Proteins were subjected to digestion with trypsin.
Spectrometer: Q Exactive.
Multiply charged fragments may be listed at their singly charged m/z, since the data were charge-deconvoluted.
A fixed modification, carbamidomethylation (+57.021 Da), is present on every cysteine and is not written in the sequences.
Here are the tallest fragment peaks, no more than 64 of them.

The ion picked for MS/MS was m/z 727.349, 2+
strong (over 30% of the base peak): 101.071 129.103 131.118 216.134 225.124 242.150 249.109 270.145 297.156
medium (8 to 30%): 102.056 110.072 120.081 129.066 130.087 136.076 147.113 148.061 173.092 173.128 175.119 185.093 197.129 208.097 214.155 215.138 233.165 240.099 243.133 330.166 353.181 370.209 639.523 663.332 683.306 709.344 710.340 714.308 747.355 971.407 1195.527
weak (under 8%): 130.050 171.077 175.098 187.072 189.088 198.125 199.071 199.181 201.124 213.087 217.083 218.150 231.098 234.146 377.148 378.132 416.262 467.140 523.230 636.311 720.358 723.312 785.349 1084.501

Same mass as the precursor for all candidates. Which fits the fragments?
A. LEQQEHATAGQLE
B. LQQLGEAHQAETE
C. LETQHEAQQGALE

B fits best.

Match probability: 0.99
Peak annotations:
148.061 → y1
249.109 → y2
714.308 → y6
785.349 → y7
971.407 → y9
1084.501 → y10
242.150 → b2
370.209 → b3
130.050 → y1-H2O
231.098 → y2-H2O
1195.527 → y11-NH3
225.124 → b2-NH3
353.181 → b3-NH3
214.155 → a2
101.071 → imm Q
102.056 → imm E
110.072 → imm H